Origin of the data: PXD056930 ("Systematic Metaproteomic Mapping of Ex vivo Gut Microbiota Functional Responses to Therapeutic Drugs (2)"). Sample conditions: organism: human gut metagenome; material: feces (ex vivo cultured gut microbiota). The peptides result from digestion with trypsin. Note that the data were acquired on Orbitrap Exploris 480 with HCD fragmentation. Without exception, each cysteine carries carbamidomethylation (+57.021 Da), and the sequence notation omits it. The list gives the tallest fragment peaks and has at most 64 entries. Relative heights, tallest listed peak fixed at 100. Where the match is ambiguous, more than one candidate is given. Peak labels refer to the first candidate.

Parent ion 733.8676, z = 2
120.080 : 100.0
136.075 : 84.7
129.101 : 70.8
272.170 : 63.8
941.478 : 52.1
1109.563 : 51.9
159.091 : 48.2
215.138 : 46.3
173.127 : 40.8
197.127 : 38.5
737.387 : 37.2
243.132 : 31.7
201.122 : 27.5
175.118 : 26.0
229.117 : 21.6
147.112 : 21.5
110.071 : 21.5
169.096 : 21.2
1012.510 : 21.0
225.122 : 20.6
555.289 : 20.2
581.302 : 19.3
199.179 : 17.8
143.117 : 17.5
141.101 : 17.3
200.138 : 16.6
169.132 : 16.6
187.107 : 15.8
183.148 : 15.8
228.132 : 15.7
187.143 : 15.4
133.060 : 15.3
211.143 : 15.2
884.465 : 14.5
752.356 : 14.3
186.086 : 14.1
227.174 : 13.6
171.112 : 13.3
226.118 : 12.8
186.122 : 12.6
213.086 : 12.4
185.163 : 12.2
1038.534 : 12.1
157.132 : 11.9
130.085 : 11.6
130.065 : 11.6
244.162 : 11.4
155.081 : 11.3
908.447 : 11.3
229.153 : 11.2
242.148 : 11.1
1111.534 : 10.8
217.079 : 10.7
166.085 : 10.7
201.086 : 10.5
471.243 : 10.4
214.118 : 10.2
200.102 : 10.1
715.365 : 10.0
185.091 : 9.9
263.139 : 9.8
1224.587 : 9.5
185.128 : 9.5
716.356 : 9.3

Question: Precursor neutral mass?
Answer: 1465.721 Da, found by subtracting 1.00728 from the m/z and multiplying the difference by 2.

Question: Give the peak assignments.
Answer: 175.118 -> y1 +R, 581.302 -> y5, 737.387 -> y7 +GV, 884.465 -> y8 +F, 941.478 -> y9 +G, 471.243 -> y9²⁺, 1012.510 -> y10 +A, 1109.563 -> y11 +P, 555.289 -> y11²⁺, 1224.587 -> y12 +D, 243.132 -> b2 +EL, 225.122 -> b2-H2O, 215.138 -> a2, 226.118 -> int. PAG, 120.080 -> imm(F)

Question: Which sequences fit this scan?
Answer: ELDPAGFGVFTTGR
Reliability: very strong, 99%

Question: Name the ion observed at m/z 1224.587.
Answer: For m/z 1224.587, the assignment is y12: the last 12 residues (DPAGFGVFTTGR), charge 1+.

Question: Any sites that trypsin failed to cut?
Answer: It has none.

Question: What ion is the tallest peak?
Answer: At m/z 120.080 the ion is imm(F), which denotes the immonium ion of phenylalanine.

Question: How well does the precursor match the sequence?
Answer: Calc. m/z 733.8673, error +0.3 ppm.